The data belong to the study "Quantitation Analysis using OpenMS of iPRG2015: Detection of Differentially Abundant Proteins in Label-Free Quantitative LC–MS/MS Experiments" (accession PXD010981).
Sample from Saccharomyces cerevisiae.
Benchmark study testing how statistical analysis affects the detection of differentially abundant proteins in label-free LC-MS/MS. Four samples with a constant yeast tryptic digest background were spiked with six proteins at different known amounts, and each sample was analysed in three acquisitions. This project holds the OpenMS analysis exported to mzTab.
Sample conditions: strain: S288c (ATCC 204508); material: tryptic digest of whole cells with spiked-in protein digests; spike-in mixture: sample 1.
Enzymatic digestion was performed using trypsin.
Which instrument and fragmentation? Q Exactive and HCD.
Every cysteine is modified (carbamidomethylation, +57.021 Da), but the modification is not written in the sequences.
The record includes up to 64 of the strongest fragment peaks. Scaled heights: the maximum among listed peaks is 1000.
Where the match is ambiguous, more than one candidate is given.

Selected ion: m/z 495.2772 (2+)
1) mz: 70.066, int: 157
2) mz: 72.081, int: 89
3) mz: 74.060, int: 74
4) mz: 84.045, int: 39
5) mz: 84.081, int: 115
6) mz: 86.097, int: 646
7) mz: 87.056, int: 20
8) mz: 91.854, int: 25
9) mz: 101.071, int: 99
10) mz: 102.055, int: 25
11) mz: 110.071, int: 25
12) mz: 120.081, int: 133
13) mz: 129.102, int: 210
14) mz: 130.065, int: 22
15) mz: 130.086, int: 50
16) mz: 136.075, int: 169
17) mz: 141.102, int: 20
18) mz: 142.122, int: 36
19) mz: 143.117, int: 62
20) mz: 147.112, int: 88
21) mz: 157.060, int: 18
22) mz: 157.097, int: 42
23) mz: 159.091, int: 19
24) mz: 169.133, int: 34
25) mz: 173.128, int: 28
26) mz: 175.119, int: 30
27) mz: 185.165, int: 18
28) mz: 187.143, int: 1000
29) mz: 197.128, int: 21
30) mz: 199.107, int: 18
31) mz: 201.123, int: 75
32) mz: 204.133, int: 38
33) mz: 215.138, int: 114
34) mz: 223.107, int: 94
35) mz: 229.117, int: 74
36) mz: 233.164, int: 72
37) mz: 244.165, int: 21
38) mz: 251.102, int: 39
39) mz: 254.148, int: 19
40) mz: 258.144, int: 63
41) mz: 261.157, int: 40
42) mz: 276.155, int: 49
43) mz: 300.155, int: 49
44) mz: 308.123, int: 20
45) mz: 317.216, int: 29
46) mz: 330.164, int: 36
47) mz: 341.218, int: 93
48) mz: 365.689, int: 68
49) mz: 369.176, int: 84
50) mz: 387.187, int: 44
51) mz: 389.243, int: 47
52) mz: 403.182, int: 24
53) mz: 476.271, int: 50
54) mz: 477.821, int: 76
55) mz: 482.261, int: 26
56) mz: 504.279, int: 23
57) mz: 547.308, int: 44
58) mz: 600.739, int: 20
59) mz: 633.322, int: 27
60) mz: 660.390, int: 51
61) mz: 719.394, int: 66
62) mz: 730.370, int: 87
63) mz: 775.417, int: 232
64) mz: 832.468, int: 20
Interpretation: TIDLASIEK [99%]
Molecular formula: C43H76N10O16
Calculated mass: 988.5441 Da
Mass error: -4.3 ppm
Backbone bonds with an ion: 7 of 8
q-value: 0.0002
From protein: Inositol monophosphatase 1 (INM1, P38710)
Residues: 2-10
Taxon: Saccharomyces cerevisiae
Order taken from the database: T1-I2
Fragment assignments: 147.11 y1 | 276.16 y2 | 389.24 y3 | 476.27 y4 | 547.31 y5 | 660.39 y6 | 775.42 y7 | 215.14 b2 | 330.16 b3 | 129.10 y1-H2O | 130.09 y1-NH3 | 258.14 y2-H2O | 197.13 b2-H2O | 74.06 a1 | 187.14 a2 | 173.13 internal-SI-CO | 201.12 internal-SI | 229.12 internal-ID | 300.16 internal-DLA | 387.19 internal-DLAS | 84.05 Imm-E-H2O | 84.08 Imm-K-NH3 | 86.10 Imm-L/I | 102.06 Imm-E